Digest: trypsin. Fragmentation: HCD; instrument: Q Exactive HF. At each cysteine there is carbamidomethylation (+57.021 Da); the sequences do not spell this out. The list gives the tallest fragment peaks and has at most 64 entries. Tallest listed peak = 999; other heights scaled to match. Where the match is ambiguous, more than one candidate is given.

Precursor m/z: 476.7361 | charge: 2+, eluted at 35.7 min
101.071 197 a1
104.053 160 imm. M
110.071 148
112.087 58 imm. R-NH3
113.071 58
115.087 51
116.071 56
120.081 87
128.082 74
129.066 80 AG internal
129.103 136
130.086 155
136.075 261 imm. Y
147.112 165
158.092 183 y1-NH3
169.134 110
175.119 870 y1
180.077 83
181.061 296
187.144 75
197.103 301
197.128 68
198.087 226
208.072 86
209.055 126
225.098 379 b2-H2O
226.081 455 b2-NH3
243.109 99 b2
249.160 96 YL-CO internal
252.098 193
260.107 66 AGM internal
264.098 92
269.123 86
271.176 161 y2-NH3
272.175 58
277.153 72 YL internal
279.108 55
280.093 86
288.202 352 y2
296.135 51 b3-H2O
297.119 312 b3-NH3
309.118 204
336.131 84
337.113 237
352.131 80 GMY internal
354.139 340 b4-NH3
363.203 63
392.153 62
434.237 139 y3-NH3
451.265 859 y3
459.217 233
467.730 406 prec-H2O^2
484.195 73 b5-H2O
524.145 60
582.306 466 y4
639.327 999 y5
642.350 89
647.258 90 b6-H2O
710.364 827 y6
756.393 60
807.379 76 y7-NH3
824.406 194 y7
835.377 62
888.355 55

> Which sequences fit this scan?
1) QNAGMYLR [0.99]

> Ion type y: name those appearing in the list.
y1, y2, y3, y4, y5, y6 and y7.

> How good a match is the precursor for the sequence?
Error -2.1 ppm vs. calculated m/z 476.7371.